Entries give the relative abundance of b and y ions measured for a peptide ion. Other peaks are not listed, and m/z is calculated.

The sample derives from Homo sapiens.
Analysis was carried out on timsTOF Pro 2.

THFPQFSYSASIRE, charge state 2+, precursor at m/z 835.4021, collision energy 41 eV
1. [239.114, 61%] (b2)
2. [386.182, 100%] (b3)
3. [483.235, 42%] (b4)
4. [504.278, 20%] (y4)
5. [575.315, 12%] (y5)
6. [611.294, 5%] (b5)
7. [662.347, 5%] (y6)
8. [758.362, 45%] (b6)
9. [825.410, 28%] (y7)
10. [845.394, 25%] (b7)
11. [912.442, 32%] (y8)
12. [1008.457, 43%] (b8)
13. [1059.510, 38%] (y9)
14. [1095.489, 5%] (b9)
15. [1166.526, 24%] (b10)
16. [1284.622, 23%] (y11)
17. [1366.643, 27%] (b12)
18. [1431.690, 27%] (y12)

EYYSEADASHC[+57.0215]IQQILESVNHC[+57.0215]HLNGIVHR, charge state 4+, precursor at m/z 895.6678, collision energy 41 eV
1. [293.113, 70%] (b2)
2. [312.178, 43%] (y2)
3. [456.177, 54%] (b3)
4. [678.839, 100%] (y11 2+)
5. [771.889, 71%] (y13 2+)
6. [808.479, 45%] (y7)
7. [841.841, 72%] (b14 2+)
8. [892.952, 61%] (y15 2+)
9. [898.383, 88%] (b15 2+)
10. [945.538, 35%] (y8)
11. [949.494, 71%] (y16 2+)
12. [1013.524, 61%] (y17 2+)
13. [1077.553, 61%] (y18 2+)
14. [1313.474, 40%] (b11)

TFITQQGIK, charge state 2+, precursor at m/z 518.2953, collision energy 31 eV
1. [249.123, 38%] (b2)
2. [362.207, 29%] (b3)
3. [445.277, 36%] (y4)
4. [463.255, 15%] (b4)
5. [573.336, 48%] (y5)
6. [674.383, 89%] (y6)
7. [776.394, 21%] (b7)
8. [787.467, 100%] (y7)
9. [889.478, 15%] (b8)
10. [934.536, 17%] (y8)

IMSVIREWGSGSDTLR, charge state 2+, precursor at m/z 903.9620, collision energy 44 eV
1. [389.251, 85%] (y3)
2. [648.331, 67%] (y6)
3. [735.363, 87%] (y7)
4. [792.385, 46%] (y8)
5. [829.460, 12%] (b7)
6. [978.464, 100%] (y9)
7. [1418.673, 82%] (b13)

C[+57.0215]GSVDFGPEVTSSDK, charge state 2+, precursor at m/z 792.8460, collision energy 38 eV
1. [305.091, 100%] (b3)
2. [404.160, 44%] (b4)
3. [519.187, 60%] (b5)
4. [636.320, 47%] (y6)
5. [723.277, 62%] (b7)
6. [862.415, 26%] (y8)
7. [919.437, 68%] (y9)
8. [949.372, 10%] (b9)
9. [1048.440, 36%] (b10)
10. [1066.505, 75%] (y10)
11. [1181.532, 76%] (y11)
12. [1280.600, 42%] (y12)
13. [1367.633, 45%] (y13)

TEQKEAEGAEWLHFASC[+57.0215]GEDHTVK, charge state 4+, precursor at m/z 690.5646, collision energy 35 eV
1. [484.288, 40%] (y4)
2. [537.241, 61%] (b10 2+)
3. [599.315, 41%] (y5)
4. [616.294, 49%] (b5)
5. [630.281, 94%] (b11 2+)
6. [687.331, 41%] (b6)
7. [694.307, 42%] (y12 2+)
8. [728.357, 22%] (y6)
9. [750.849, 59%] (y13 2+)
10. [785.379, 49%] (y7)
11. [816.373, 39%] (b7)
12. [843.888, 54%] (y14 2+)
13. [864.405, 66%] (b15 2+)
14. [873.395, 49%] (b8)
15. [907.921, 66%] (b16 2+)
16. [908.410, 72%] (y15 2+)
17. [943.928, 40%] (y16 2+)
18. [944.432, 100%] (b9)
19. [945.409, 44%] (y8)
20. [972.439, 38%] (y17 2+)
21. [987.936, 43%] (b17 2+)
22. [1032.442, 30%] (y9)
23. [1036.960, 66%] (y18 2+)
24. [1072.479, 56%] (y19 2+)
25. [1073.475, 52%] (b10)
26. [1103.479, 59%] (y10)
27. [1250.547, 46%] (y11)
28. [1257.535, 6%] (b22 2+)
29. [1259.554, 23%] (b11)
30. [1372.638, 41%] (b12)
31. [1387.606, 31%] (y12)

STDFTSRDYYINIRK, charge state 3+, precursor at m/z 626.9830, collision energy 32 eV
1. [304.114, 32%] (b3)
2. [403.748, 40%] (y6 2+)
3. [416.298, 24%] (y3)
4. [530.341, 37%] (y4)
5. [620.844, 30%] (y9 2+)
6. [643.425, 23%] (y5)
7. [664.359, 73%] (y10 2+)
8. [714.883, 77%] (y11 2+)
9. [788.418, 100%] (y12 2+)
10. [795.363, 5%] (b7)
11. [806.488, 58%] (y6)
12. [845.931, 53%] (y13 2+)
13. [896.455, 73%] (y14 2+)
14. [910.390, 30%] (b8)
15. [1073.453, 40%] (b9)
16. [1084.579, 31%] (y8)
17. [1236.517, 14%] (b10)

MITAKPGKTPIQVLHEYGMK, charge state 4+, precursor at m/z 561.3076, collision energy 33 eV
1. [245.132, 43%] (b2)
2. [278.153, 25%] (y2)
3. [335.175, 71%] (y3)
4. [417.217, 65%] (b4)
5. [439.215, 79%] (y7 2+)
6. [488.750, 64%] (y8 2+)
7. [498.238, 43%] (y4)
8. [552.779, 80%] (y9 2+)
9. [609.321, 60%] (y10 2+)
10. [627.281, 32%] (y5)
11. [657.847, 52%] (y11 2+)
12. [699.386, 41%] (b7)
13. [708.371, 99%] (y12 2+)
14. [764.340, 100%] (y6)
15. [772.419, 49%] (y13 2+)
16. [800.929, 45%] (y14 2+)
17. [849.456, 60%] (y15 2+)
18. [877.424, 28%] (y7)
19. [913.503, 72%] (y16 2+)
20. [976.492, 45%] (y8)
21. [1104.551, 49%] (y9)
22. [1217.635, 38%] (y10)
23. [1314.688, 54%] (y11)
24. [1415.735, 19%] (y12)

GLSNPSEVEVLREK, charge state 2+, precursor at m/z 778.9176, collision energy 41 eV
1. [545.341, 100%] (y4)
2. [644.409, 73%] (y5)
3. [773.452, 86%] (y6)
4. [784.384, 81%] (b8)
5. [872.520, 65%] (y7)
6. [1088.595, 38%] (y9)
7. [1185.647, 48%] (y10)

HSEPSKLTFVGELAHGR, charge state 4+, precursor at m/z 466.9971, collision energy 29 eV
1. [354.141, 100%] (b3)
2. [369.199, 95%] (y3)
3. [440.236, 69%] (y4)
4. [514.264, 95%] (b9 2+)
5. [538.226, 87%] (b5)
6. [553.320, 52%] (y5)
7. [666.321, 83%] (b6)
8. [682.363, 88%] (y6)
9. [739.385, 26%] (y7)
10. [838.453, 84%] (y8)
11. [985.521, 35%] (y9)

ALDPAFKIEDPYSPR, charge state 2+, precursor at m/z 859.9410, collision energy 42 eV
1. [359.204, 21%] (y3)
2. [397.208, 35%] (b4)
3. [615.314, 59%] (b6)
4. [619.320, 100%] (y5)
5. [734.347, 34%] (y6)
6. [743.409, 42%] (b7)
7. [856.493, 25%] (b8)
8. [863.389, 58%] (y7)
9. [976.473, 20%] (y8)
10. [1100.562, 42%] (b10)
11. [1104.568, 24%] (y9)
12. [1251.637, 34%] (y10)
13. [1419.727, 23%] (y12)
14. [1447.710, 25%] (b13)

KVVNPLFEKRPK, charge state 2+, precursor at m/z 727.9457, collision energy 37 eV
1. [327.239, 60%] (b3)
2. [441.282, 99%] (b4)
3. [528.362, 100%] (y4)
4. [804.473, 46%] (y6)
5. [917.557, 77%] (y7)
6. [927.530, 90%] (b8)
7. [1014.609, 76%] (y8)
8. [1128.652, 56%] (y9)
9. [1211.726, 88%] (b10)
10. [1227.721, 11%] (y10)